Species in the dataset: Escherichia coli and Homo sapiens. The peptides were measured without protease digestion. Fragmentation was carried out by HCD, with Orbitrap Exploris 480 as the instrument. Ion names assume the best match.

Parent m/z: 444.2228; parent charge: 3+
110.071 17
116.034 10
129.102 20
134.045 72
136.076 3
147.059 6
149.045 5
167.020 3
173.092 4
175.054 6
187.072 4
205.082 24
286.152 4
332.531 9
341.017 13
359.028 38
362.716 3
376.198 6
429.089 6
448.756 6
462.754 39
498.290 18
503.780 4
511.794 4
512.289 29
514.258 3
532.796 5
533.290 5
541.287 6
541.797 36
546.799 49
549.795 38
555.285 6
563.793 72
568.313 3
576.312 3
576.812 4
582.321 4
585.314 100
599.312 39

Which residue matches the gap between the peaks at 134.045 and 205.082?
The gap is 71.037, which matches alanine (A), residue mass 71.037.

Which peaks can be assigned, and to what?
y1 +D 134.045, y2 +A 205.082, b2 +(+42.01)-SR 286.152, b6++ 362.716, b8++ +AE 462.754, b9++ +V 512.289, b10++ +C 563.793, b11++ +A 599.312, y1-H2O 116.034, y2-H2O 187.072, y10-H2O++ 514.258, b9-NH3++ 503.780, b10-NH3++ 555.285, internal-CA-CO 147.059, internal-CA 175.054

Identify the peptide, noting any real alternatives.
* (+42.01)-SRKGPRAEVCAD - 99%

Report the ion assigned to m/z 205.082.
m/z 205.082 is labelled y2, which refers to the last 2 residues (AD), charge 1+.

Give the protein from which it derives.
ARF GTPase-activating protein GIT1 (GIT1, Q9Y2X7, Homo sapiens), residues 2 to 13.